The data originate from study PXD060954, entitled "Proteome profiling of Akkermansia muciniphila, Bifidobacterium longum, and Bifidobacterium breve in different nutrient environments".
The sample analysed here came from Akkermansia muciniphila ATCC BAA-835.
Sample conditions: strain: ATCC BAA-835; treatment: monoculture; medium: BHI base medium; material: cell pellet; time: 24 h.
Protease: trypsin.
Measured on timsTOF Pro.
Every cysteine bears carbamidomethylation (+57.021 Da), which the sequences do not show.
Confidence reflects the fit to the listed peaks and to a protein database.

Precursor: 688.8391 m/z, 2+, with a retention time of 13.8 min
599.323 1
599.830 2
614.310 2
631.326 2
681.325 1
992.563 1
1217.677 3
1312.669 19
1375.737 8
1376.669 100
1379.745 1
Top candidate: DALRDQM[Oxidation]GWIR
Match confidence: 60%
Other candidates: something unlisted, probability 40%
Marked peaks: 631.326: y10^2, 681.325: b6-H2O, 1376.669: prec